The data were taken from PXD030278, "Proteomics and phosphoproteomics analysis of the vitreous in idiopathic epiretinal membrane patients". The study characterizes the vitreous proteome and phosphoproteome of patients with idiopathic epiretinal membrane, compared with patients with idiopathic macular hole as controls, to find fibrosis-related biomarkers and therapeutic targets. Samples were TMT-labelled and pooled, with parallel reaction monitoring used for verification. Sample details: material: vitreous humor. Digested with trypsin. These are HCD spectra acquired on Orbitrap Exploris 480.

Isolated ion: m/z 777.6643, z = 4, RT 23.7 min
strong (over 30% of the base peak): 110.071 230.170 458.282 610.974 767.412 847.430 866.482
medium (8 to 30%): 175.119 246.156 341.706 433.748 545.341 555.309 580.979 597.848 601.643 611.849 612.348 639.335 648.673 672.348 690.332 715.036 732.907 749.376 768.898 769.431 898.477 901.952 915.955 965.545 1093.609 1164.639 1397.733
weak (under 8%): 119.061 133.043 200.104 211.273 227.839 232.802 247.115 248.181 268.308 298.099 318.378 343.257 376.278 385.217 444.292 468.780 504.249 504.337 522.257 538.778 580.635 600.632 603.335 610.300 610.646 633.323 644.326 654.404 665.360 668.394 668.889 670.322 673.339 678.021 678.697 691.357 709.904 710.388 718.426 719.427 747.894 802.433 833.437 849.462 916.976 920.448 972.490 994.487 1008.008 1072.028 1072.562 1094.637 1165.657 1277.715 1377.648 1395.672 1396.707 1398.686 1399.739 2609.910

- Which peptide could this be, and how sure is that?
  #1 [+229.1629]-K[+100.0160]PVDEYK[+229.1629]DC[+57.0215]HLAQVPSHTVVAR (high)

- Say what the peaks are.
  {"866.482": "y8+", "110.071": "immonium H", "847.430": "b9++", "230.170": "intact tag", "610.974": "b10+++", "767.412": "b8++", "458.282": "b1+", "175.119": "y1+", "672.348": "b12+++", "769.431": "b4+", "1164.639": "y11+", "915.955": "b10++", "715.036": "b13+++", "965.545": "y9+", "545.341": "y5+", "1093.609": "y10+", "246.156": "y2+", "648.673": "b11+++", "433.748": "y8++", "898.477": "b5+", "341.706": "y6++", "1072.028": "b13++", "1008.008": "b12++", "849.462": "y8-NH3+", "200.104": "internal AQ", "1277.715": "y12+", "633.323": "internal K[+229.1629]DC[+57.0215]", "665.360": "y6-NH3+", "972.490": "b11++", "444.292": "y4+", "133.043": "immonium C(cam)", "709.904": "b7++", "654.404": "b3+", "522.257": "b6-H2O++", "385.217": "b4++", "298.099": "internal C[+57.0215]H"}

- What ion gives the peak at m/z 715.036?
  At m/z 715.036 the ion is b13+++, which denotes the first 13 residues (KPVDEYKDCHLAQ), charge 3+.

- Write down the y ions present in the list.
  y1, y2, y4, y5, y6, y8, y9, y10, y11 and y12.

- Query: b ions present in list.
  b1, b3, b4, b5, b7, b8, b9, b10, b11, b12 and b13.

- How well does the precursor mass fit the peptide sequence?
  The calculated m/z comes out at 777.6642, for an error of +0.2 ppm.